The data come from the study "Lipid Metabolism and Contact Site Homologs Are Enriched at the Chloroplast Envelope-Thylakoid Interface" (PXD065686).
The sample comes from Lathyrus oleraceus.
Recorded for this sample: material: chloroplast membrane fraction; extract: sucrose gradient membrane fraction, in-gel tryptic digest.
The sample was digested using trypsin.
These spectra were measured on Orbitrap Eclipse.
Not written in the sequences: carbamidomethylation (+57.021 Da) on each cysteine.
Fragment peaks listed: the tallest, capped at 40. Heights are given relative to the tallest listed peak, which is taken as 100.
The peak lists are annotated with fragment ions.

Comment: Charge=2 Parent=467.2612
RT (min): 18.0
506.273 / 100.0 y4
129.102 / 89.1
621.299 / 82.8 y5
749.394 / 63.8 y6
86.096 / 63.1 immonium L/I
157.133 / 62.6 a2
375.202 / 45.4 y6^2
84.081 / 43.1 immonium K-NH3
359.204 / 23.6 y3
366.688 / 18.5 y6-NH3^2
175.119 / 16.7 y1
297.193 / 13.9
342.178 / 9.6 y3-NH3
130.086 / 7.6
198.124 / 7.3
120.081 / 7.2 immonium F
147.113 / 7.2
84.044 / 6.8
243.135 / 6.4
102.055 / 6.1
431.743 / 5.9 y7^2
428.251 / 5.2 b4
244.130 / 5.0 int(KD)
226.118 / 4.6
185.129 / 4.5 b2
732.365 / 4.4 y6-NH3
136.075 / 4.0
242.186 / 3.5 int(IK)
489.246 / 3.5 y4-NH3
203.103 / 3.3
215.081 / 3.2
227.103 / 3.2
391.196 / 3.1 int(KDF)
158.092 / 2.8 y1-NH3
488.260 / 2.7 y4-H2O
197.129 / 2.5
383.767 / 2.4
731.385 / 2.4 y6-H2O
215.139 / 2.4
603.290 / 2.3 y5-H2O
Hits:
* AIKDFPSR 0.99
Mass error: -0.1 ppm
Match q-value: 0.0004
Observed mass: 932.508 Da
Order not shown by the fragments: P6-S7